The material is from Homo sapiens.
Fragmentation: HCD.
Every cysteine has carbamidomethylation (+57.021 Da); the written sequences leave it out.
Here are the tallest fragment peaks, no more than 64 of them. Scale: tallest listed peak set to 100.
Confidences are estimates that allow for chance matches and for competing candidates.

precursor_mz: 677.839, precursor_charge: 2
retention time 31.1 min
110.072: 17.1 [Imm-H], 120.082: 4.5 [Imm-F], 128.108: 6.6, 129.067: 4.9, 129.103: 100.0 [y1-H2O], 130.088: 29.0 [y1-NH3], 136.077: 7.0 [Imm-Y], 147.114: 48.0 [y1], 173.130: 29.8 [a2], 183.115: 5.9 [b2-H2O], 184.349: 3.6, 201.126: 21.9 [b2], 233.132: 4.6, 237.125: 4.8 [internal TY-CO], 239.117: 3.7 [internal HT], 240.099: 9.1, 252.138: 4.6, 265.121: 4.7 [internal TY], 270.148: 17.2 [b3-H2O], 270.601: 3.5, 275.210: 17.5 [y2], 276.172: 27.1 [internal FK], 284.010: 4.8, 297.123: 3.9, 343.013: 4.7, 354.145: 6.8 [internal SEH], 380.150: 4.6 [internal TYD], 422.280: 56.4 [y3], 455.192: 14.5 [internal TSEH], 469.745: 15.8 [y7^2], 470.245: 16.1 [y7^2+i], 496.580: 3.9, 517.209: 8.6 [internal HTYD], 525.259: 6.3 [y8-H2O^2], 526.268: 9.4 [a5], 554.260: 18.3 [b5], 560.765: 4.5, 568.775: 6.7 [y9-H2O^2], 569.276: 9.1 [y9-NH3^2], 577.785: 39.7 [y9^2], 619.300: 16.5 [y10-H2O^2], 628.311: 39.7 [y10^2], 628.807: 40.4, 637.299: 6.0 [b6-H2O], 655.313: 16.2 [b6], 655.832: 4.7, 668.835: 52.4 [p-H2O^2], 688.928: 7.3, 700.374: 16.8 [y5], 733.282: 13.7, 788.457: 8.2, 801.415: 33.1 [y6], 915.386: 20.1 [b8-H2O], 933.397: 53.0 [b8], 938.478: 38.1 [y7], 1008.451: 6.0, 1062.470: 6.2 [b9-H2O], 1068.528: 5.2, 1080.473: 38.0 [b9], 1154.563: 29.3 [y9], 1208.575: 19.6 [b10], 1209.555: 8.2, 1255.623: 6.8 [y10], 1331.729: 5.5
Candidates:
#1 VTSEHTYDFKK (confident, 99%)
PTMs: none | Intensity explained: 86% | Bond coverage: 8 of 10 | From protein: Ribonucleoside-diphosphate reductase large subunit (RRM1, P23921) | Protein positions: 455-465 | Precursor neutral mass: 1353.663 Da | Order not fixed by the main ion series: S3-E4, Y7-D8